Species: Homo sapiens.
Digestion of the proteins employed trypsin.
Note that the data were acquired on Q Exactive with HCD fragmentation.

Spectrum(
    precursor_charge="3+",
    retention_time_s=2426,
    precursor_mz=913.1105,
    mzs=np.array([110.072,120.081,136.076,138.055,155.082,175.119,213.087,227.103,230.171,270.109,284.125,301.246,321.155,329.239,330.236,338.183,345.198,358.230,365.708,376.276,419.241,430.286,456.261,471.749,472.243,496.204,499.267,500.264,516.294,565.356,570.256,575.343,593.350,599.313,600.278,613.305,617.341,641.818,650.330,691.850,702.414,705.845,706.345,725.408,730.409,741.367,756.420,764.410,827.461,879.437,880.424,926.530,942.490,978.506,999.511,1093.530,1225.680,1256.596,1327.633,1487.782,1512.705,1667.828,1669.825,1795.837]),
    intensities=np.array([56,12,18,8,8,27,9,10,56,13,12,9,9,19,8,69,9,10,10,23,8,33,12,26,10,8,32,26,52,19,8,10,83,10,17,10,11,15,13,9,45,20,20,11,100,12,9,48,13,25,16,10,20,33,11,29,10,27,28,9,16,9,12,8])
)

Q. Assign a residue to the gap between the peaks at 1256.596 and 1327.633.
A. The distance between the peaks is 71.037, which fits the residue mass of alanine (A), 71.037.

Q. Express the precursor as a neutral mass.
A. The expression (m/z − 1.00728) × 3 evaluates to 2736.310 Da.

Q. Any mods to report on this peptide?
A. Yes, record a TMT 6/10/11-plex tag on the N-terminus.

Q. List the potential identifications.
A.
1) [TMT6plex]-VTYHPDGPEGQAYDVDFTPPFR - 99%

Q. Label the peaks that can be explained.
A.
- y1, 175.119
- y3, 419.241
- y4, 516.294
- y5, 617.341
- y6, 764.410
- y7, 879.437
- y8, 978.506
- y9, 1093.530
- y10, 1256.596
- y11, 1327.633
- y13, 1512.705
- y16, 1795.837
- b1, 329.239
- b2, 430.286
- b3, 593.350
- b4, 730.409
- b4++, 365.708
- b5, 827.461
- b6, 942.490
- b6++, 471.749
- b7, 999.511
- b7++, 500.264
- b9++, 613.305
- b10++, 641.818
- b11++, 705.845
- b12++, 741.367
- y4-NH3, 499.267
- b3-H2O, 575.343
- a1, 301.246
- a3, 565.356
- a4, 702.414
- int GP, 155.082
- int PD, 213.087
- int PE, 227.103
- int PDG, 270.109
- int GPE, 284.125
- int PDGPE, 496.204
- imm H, 110.072
- imm F, 120.081
- imm Y, 136.076
- whole tag, 230.171
- b11++ isotope, 706.345
Probable second peptide in the scan: [TMT6plex]-QGLNNAVALDFDYR [z=2] - y2 338.183, y4 600.278, b5 756.420, b7 926.530, b10 1225.680